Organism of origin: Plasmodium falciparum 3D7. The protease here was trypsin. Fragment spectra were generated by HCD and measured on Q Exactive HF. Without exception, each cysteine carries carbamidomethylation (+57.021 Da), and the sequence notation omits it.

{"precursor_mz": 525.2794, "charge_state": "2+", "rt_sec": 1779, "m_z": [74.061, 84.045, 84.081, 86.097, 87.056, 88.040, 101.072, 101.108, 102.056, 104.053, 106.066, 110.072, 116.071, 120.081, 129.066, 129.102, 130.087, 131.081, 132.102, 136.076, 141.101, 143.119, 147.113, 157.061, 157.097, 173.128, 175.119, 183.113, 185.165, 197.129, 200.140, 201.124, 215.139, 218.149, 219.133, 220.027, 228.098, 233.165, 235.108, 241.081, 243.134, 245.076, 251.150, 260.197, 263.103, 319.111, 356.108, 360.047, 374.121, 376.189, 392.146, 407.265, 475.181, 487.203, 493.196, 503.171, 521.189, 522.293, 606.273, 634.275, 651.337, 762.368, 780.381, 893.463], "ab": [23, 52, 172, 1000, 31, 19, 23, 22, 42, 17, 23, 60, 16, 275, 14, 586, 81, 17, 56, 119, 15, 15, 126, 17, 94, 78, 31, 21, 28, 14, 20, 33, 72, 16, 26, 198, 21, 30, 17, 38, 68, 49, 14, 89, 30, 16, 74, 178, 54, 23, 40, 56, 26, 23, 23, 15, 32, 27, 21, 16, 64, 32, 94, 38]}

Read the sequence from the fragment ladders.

The 2+ precursor at m/z 525.2794 corresponds to a neutral mass of 1048.544 Da.

y series | from C-terminus | start H2O + H+ (19.018):
y1 147.113: +128.095 = K
y2 260.197: +113.084 = L/I
y3 407.265: +147.068 = F
y4 522.293: +115.028 = D
y5 651.337: +129.044 = E
y6 780.381: +129.044 = E
y7 893.463: +113.082 = L/I
Last y ion to whole peptide (MH+): 156.09 = a gap that may be R, or G + V (this step gives no order)

From these steps alone: [gap 156.09]LEEDFLK. Mass does not tell L from I, so L stands for either.

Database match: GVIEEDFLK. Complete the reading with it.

GV weighs 156.090, for the gap of 156.09.
The whole peptide comes to 1048.544 Da, against 1048.544 measured.

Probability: 0.99
What each peak is: {"y1": 147.113, "y2": 260.197, "y3": 407.265, "y4": 522.293, "y5": 651.337, "y6": 780.381, "y7": 893.463, "b2": 157.097, "y1-NH3": 130.087, "y6-H2O": 762.368, "a2": 129.102, "internal-IE-CO": 215.139, "internal-DF-CO": 235.108, "internal-IE": 243.134, "internal-ED": 245.076, "internal-DF": 263.103, "internal-EED-H2O": 356.108, "internal-EED": 374.121, "internal-DFL": 376.189, "internal-EDF": 392.146, "internal-IEED": 487.203, "internal-EEDF": 521.189, "E-H2O immonium": 84.045, "K-NH3 immonium": 84.081, "L/I immonium": 86.097, "D immonium": 88.040, "K immonium": 101.108, "E immonium": 102.056, "F immonium": 120.081}